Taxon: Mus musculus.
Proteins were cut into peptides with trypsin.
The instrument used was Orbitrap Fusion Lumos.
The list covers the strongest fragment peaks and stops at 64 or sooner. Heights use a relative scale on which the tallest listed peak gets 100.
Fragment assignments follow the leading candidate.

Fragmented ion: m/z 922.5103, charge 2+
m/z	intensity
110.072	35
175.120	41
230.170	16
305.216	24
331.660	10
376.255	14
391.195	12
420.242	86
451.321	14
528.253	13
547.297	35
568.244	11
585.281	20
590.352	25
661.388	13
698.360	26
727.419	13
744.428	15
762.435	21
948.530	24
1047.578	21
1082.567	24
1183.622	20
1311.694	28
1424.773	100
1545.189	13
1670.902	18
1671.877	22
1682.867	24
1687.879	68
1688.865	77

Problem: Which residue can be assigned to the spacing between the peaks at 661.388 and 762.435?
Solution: With a residue mass of 101.048, threonine (T) matches the gap of 101.047.

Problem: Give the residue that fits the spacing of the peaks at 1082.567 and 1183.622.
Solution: The residue mass of threonine (T) is 101.048, which matches the gap of 101.055.

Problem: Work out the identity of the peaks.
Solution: {"y1 +R": 175.120, "y3 +SE": 391.195, "y4 +H": 528.253, "y5 +G": 585.281, "y6 +L": 698.360, "y9 +WVV": 1082.567, "y10 +T": 1183.622, "y12 +GA": 1311.694, "y13 +L": 1424.773, "b1 +[TMTpro]-D": 420.242, "b3 +LG": 590.352, "b4 +A": 661.388, "b5 +T": 762.435, "b7 +WV": 1047.578, "b11²⁺": 727.419, "y5-NH3": 568.244, "b5-H2O": 744.428, "H immonium": 110.072, "cleaved tag": 305.216}

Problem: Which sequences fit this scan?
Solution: [TMTpro]-DLGATWVVLGHSER (almost certain)

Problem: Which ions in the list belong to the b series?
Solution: b1, b3, b4, b5, b7 and b11.

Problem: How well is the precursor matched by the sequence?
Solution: That is an error of +8.0 ppm, since the calculated m/z is 922.5029.